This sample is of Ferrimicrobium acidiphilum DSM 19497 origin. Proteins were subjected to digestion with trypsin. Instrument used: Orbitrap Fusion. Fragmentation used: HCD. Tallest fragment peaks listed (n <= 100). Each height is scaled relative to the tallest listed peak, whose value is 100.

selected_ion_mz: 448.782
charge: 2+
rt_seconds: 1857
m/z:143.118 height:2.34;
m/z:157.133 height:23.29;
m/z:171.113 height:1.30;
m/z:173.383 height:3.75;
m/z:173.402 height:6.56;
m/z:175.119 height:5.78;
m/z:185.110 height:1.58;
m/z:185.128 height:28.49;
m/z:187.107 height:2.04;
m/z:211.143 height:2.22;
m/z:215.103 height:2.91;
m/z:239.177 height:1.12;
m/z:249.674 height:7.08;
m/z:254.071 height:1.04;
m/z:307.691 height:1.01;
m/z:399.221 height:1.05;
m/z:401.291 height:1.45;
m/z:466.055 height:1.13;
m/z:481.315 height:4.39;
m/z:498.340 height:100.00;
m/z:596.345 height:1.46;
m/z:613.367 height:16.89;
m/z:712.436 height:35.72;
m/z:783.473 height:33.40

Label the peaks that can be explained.
ion	m/z
y1	175.12
y3	401.29
y4	498.34
y4 2+	249.67
y5	613.37
y6	712.44
y7	783.47
b2	185.13
b4	399.22
y4-NH3	481.32
y5-NH3	596.35
a2	157.13
internal-AV-CO	143.12
internal-AV	171.11
internal-VD-CO	187.11
internal-PL	211.14
internal-VD	215.10

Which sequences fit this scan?
IAVDPLLR
Confidence: confident, 99%

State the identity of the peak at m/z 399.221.
m/z 399.221 = b4; the first 4 residues (IAVD), charge 1+.

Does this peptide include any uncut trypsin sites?
No missed cleavages.

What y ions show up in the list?
y1, y3, y4, y5, y6 and y7.